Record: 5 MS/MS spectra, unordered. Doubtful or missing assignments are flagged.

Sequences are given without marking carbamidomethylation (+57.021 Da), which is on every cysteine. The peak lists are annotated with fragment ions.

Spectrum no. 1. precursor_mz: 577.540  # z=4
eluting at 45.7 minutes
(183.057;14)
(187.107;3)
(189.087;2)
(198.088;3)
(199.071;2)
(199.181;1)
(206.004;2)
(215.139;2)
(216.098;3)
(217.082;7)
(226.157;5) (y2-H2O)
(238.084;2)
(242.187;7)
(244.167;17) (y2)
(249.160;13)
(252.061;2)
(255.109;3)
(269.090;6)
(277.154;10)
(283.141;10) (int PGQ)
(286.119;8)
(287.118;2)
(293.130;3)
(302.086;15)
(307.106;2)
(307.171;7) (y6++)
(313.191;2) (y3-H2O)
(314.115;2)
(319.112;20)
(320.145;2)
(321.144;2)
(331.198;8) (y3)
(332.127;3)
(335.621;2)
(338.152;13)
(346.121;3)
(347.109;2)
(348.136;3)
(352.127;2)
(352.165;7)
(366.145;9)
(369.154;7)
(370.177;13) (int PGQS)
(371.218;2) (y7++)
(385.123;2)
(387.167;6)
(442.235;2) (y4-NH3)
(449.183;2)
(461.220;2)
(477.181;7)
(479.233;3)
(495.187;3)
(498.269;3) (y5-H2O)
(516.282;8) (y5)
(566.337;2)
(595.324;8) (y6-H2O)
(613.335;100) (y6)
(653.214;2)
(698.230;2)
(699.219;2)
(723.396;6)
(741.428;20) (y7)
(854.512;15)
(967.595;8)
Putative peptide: ASQDVSTTVAWYQQKPGQSPK picked at isotope +1 - weak; alternatively ASQDVSTTVAWYQ(+0.98)QKPGQSPK - very weak; alternatively ASQ(+0.98)DVSTTVAWYQQKPGQSPK - very weak; alternatively ASQDVSTTVAWYQQ(+0.98)KPGQSPK - very weak

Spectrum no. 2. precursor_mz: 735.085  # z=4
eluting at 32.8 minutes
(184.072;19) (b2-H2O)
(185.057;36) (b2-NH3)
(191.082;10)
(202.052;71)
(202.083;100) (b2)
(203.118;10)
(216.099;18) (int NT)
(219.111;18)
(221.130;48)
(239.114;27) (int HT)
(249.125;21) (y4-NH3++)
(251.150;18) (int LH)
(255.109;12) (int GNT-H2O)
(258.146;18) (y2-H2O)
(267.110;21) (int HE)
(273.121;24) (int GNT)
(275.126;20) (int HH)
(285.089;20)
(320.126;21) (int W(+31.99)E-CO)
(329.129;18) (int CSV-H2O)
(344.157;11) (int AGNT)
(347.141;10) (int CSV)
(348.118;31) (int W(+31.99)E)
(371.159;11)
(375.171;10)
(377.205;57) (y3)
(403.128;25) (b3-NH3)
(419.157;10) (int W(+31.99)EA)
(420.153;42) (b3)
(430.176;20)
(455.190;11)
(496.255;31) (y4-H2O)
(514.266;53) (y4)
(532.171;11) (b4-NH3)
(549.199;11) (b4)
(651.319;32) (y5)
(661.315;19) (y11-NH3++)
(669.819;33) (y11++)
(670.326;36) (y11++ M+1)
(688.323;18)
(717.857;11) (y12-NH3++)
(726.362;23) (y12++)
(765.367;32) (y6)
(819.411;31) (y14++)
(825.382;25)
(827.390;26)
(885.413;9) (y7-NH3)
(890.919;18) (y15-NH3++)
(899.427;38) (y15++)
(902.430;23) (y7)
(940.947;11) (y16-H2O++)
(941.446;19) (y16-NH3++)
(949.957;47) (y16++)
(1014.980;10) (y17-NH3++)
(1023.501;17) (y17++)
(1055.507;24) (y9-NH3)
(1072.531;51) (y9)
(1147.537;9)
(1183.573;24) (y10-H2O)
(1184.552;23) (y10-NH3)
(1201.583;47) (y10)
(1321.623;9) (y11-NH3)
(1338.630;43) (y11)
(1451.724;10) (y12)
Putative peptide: SNW(+31.99)EAGNTFTCSVLHEGLHNHHTEK - strong

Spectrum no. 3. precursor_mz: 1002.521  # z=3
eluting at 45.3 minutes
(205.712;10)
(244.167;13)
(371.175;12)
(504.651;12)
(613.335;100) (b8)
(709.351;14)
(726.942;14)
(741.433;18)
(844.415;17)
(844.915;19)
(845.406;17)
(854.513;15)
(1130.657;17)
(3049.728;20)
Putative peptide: SAAGAAALALTVDLPPASSEARNSAFGFQGR picked at isotope +2 - weak; alternatively SAAGAAALALTVDLPPASSEARN(+0.98)SAFGFQGR picked at isotope +1 - very weak; alternatively LLGLRDWLASSAITLNIYCQNPPSM(+15.99)R - very weak

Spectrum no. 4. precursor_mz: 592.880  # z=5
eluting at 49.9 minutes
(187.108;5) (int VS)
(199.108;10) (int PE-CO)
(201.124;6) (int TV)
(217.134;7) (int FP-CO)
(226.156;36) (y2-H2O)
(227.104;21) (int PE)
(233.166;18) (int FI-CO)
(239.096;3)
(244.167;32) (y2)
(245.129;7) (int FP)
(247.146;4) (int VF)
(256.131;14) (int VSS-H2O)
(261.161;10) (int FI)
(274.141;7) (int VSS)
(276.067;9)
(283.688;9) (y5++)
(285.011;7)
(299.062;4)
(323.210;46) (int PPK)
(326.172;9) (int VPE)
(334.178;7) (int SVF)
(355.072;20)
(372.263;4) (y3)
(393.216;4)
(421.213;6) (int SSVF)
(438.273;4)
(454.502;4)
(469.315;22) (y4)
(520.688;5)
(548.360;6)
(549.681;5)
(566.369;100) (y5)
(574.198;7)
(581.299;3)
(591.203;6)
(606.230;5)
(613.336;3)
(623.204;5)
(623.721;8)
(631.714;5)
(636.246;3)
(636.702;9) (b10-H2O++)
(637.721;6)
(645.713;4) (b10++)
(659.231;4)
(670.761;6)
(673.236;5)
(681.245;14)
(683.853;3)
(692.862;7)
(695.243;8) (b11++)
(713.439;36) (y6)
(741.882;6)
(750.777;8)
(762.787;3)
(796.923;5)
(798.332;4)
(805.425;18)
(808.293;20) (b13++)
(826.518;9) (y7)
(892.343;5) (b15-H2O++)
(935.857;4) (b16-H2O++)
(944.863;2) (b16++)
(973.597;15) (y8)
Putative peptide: DCGCKPCICTVPEVSSVFIFPPKPK with a calcium ion in place of two protons (+37.947 Da); the site is not settled - weak

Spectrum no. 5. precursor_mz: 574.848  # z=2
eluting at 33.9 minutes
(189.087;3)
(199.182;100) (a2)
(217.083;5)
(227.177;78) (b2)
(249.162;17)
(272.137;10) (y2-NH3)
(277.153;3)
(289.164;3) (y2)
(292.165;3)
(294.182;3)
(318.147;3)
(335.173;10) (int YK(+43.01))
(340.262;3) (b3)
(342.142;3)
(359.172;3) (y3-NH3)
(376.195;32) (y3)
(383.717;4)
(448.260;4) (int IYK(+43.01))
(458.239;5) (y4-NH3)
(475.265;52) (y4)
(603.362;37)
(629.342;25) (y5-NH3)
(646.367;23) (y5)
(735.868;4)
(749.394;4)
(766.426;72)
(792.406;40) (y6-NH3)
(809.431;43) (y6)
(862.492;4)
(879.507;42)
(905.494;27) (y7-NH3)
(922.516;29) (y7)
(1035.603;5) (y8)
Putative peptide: LLIYK(+43.01)VSNR - strong

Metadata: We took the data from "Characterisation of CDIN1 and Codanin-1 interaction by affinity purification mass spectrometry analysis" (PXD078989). organism=Homo sapiens. FLAG-M2 magnetic bead immunoprecipitation; on-bead urea denaturation, TCEP reduction, chloroacetamide alkylation, LysC/trypsin digestion, C18 stage tip cleanup (SP3 for detergent-containing samples); LC-MS/MS on Q Exactive. Protease used: trypsin. Fragmentation was carried out by HCD, with Q Exactive as the instrument.